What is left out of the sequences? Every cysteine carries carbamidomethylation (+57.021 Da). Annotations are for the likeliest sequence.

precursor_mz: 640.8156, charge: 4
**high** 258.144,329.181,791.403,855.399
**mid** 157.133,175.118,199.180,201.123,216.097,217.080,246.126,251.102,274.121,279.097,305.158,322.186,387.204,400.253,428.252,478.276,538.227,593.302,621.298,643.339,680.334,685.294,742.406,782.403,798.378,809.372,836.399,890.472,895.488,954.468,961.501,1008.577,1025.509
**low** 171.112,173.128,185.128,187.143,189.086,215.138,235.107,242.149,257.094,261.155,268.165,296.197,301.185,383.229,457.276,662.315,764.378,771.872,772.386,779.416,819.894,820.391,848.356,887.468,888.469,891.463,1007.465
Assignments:
175.118: y_1 +R
322.186: y_2 +F
478.276: y_4 +GV
593.302: y_5 +D
680.334: y_6 +S
809.372: y_7 +E
771.872: y_13²⁺
836.399: y_14²⁺ +E
819.894: b_14²⁺
305.158: y_2-NH3
820.391: b_14²⁺ 13C
Top hit: KAQLGEVM(+31.99)EFDRTTLESDGVFR
Confidence in the match: 35%
Competing matches: n/a
Neutral mass: 2559.233 Da

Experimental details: The digest was prepared with trypsin. MS used: Q Exactive.